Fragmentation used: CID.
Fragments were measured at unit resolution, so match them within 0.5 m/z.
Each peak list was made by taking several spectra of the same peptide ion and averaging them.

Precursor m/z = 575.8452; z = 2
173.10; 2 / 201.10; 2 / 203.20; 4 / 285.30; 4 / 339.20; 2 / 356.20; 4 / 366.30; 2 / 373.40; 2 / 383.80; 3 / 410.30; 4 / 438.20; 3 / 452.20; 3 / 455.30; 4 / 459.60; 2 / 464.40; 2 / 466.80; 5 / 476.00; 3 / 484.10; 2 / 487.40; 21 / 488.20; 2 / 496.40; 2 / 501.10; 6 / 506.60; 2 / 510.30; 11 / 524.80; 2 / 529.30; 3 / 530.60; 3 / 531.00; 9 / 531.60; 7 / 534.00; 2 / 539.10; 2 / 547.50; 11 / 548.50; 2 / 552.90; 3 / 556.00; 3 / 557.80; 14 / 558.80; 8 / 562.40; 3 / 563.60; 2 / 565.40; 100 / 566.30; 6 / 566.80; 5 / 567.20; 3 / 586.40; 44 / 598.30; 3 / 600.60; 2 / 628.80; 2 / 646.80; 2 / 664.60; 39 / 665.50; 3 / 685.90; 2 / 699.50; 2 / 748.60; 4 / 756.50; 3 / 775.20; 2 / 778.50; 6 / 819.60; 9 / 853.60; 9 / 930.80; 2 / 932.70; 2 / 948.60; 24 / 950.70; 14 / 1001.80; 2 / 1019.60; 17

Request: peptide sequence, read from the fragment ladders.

Given a precursor m/z of 575.8452 and a charge of 2+, the neutral mass equals 1149.676 Da.

Stepping through the y ions from the C-terminus, beginning from water plus a proton (19.018):
y2 203.20: +184.18 = possibly A + L/I, or P + S (order not shown)
y4 373.40: +170.20 = possibly A + V, or G + L/I (order not shown)
y5 487.40: +114.00 = N
y6 586.40: +99.00 = V
y7 699.50: +113.10 = L/I
y8 756.50: +57.00 = G
y9 853.60: +97.10 = P
y10 950.70: +97.10 = P
Gap between the last y ion and the whole peptide (MH+): 199.98 = possibly A + E, or C + P, or L/I + S, or T + V (order not shown)

Stepping through the b ions from the N-terminus, beginning from a proton (1.007):
b 565.40: +564.39 = residues not identified by this step
b 664.60: +99.20 = V
b 778.50: +113.90 = N
b 948.60: +170.10 = possibly A + V, or G + L/I (order not shown)
b 1019.60: +71.00 = A
From the last b ion up to MH+ less water: 113.07 = L/I

So far the sequence reads {199.98}PPGLVN{170.10}AL, with masses in place of the unread parts. L is written for L/I.

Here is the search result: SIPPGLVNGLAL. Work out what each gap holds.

Gap 199.98 -> SI (200.116)
Gap 170.10 -> GL (170.106)
The whole peptide comes to 1149.676 Da, against 1149.676 measured.

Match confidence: 99%
Marked peaks: {"y2": 203.20, "y4": 373.40, "y5": 487.40, "y6": 586.40, "y7": 699.50, "y8": 756.50, "y9": 853.60, "y10": 950.70, "b6": 565.40, "b7": 664.60, "b8": 778.50, "b10": 948.60, "b11": 1019.60, "b6-H2O": 547.50, "a2": 173.10, "y5 M+1": 488.20, "b6-H2O M+1": 548.50, "b6 M+1": 566.30, "b7 M+1": 665.50}